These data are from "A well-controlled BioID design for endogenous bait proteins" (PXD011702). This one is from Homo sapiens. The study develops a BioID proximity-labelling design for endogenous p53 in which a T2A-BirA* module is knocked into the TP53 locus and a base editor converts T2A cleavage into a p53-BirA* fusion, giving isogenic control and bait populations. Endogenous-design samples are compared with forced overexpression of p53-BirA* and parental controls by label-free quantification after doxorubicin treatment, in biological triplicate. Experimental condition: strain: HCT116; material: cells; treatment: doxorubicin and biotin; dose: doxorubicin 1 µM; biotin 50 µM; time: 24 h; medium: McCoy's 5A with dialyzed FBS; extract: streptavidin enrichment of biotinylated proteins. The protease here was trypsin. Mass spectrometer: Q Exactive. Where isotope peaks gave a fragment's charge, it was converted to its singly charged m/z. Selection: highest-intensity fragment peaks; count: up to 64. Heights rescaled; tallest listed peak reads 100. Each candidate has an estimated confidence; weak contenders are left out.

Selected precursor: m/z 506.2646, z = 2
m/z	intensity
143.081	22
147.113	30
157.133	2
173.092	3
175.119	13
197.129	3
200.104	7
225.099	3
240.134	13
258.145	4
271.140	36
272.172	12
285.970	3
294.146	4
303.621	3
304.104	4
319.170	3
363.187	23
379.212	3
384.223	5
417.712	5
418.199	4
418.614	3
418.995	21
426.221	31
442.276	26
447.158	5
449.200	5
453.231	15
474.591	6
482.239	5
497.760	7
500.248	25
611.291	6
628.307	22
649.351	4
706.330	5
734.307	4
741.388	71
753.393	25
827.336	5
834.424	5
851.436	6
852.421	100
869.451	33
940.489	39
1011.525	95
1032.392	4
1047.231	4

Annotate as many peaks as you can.
y1 147.113
y3 363.187
y4 500.248
y5 628.307
y6 741.388
y7 869.451
y8 940.489
b2 143.081
b3 271.140
b4 384.223
y2-H2O 258.145
y4-H2O 482.239
y7-H2O 851.436
y7-NH3 852.421
y7-H2O(2+) 426.221
prec 1011.525
int. AQ 200.104
int. HS 225.099

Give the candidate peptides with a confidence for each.
AAQLQHSEK
How sure: 99%
Alternative assignments: none found

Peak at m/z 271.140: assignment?
m/z 271.140 is assigned as b3, that is, the first 3 residues (AAQ), charge 1+.

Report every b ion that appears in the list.
b2, b3 and b4.

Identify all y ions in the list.
y1, y3, y4, y5, y6, y7 and y8.

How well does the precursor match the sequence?
Calculated m/z: 506.2645; error: +0.1 ppm.